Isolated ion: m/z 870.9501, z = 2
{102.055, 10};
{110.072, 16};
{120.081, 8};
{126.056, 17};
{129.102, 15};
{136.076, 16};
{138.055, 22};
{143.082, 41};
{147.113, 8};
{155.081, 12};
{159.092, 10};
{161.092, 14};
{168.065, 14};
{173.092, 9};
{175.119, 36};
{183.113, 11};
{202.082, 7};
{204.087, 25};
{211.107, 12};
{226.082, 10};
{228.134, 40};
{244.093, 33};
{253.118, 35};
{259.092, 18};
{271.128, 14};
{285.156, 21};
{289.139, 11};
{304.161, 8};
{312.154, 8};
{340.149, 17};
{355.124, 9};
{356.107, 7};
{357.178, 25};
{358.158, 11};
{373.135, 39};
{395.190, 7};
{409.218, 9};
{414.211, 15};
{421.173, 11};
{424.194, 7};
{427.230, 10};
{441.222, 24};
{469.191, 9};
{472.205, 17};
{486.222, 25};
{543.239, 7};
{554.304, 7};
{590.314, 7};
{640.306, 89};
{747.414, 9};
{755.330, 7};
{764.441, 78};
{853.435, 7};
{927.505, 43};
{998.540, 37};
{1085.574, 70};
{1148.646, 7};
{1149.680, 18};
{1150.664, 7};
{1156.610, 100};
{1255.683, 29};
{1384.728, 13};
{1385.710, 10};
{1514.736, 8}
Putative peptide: INEEVASAYPLIHER
Confidence: firm, 99%
Calculated mass: 1739.8842 Da | Neutral mass: 1739.886 Da
Fragment ions:
{102.055, 10} <immonium E>;
{110.072, 16} <immonium H>;
{120.081, 8} <n/a>;
{126.056, 17} <n/a>;
{129.102, 15} <n/a>;
{136.076, 16} <immonium Y>;
{138.055, 22} <n/a>;
{143.082, 41} <n/a>;
{147.113, 8} <n/a>;
{155.081, 12} <n/a>;
{159.092, 10} <n/a>;
{161.092, 14} <n/a>;
{168.065, 14} <n/a>;
{173.092, 9} <n/a>;
{175.119, 36} <y1>;
{183.113, 11} <n/a>;
{202.082, 7} <n/a>;
{204.087, 25} <n/a>;
{211.107, 12} <b2-NH3>;
{226.082, 10} <NE-H2O internal>;
{228.134, 40} <b2>;
{244.093, 33} <NE internal>;
{253.118, 35} <n/a>;
{259.092, 18} <EE internal>;
{271.128, 14} <n/a>;
{285.156, 21} <n/a>;
{289.139, 11} <n/a>;
{304.161, 8} <y2>;
{312.154, 8} <n/a>;
{340.149, 17} <b3-NH3>;
{355.124, 9} <NEE-H2O internal>;
{356.107, 7} <n/a>;
{357.178, 25} <b3>;
{358.158, 11} <EEV internal>;
{373.135, 39} <NEE internal>;
{395.190, 7} <n/a>;
{409.218, 9} <n/a>;
{414.211, 15} <n/a>;
{421.173, 11} <n/a>;
{424.194, 7} <y3-NH3>;
{427.230, 10} <n/a>;
{441.222, 24} <y3>;
{469.191, 9} <b4-NH3>;
{472.205, 17} <NEEV internal>;
{486.222, 25} <b4>;
{543.239, 7} <n/a>;
{554.304, 7} <y4>;
{590.314, 7} <n/a>;
{640.306, 89} <n/a>;
{747.414, 9} <y6-NH3>;
{755.330, 7} <n/a>;
{764.441, 78} <y6>;
{853.435, 7} <n/a>;
{927.505, 43} <y7>;
{998.540, 37} <y8>;
{1085.574, 70} <y9>;
{1148.646, 7} <n/a>;
{1149.680, 18} <n/a>;
{1150.664, 7} <n/a>;
{1156.610, 100} <y10>;
{1255.683, 29} <y11>;
{1384.728, 13} <y12>;
{1385.710, 10} <n/a>;
{1514.736, 8} <n/a>

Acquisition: In terms of species, the sample is from Drosophila melanogaster. Proteolysis was carried out with trypsin. The mass spectrometer used was Q Exactive, with HCD as the fragmentation method.